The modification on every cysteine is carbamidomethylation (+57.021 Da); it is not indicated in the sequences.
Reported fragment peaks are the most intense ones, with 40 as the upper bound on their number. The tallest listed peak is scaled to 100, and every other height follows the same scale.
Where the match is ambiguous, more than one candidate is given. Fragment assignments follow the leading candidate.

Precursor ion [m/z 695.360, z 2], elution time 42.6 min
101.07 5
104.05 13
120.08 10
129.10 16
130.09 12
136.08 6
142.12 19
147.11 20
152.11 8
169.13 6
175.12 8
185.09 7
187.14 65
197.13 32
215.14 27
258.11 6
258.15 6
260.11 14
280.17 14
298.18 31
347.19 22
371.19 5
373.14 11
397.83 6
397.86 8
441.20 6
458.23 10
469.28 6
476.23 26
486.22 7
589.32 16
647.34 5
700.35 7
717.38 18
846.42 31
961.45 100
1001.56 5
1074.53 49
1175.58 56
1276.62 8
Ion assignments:
mz,ion
101.07,imm. Q
129.10,y1-H2O
130.09,y1-NH3
147.11,y1
187.14,a2
197.13,b2-H2O
215.14,b2
258.11,internal EQ
258.15,y2-H2O
298.18,b3-H2O
347.19,y3
371.19,internal EQL
373.14,internal DEQ
458.23,y4-H2O
476.23,y4
486.22,internal LDEQ
589.32,y5
700.35,y6-NH3
717.38,y6
846.42,y7
961.45,y8
1074.53,y9
1175.58,y10
1276.62,y11
Peptide: LTTLDEQLEAEK (prob. 99%)
Modified residues: none
Molecular formula: C59H100N14O24
Calculated monoisotopic mass: 1388.7035 Da
Share of listed intensity explained: 81%
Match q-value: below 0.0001
Observed mass: 1388.705 Da

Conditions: The sample was taken from Schistosoma mansoni. Experimental condition: material: esophageal fragment; time: adult, 45 days after mouse infection. Proteolytic enzyme: trypsin.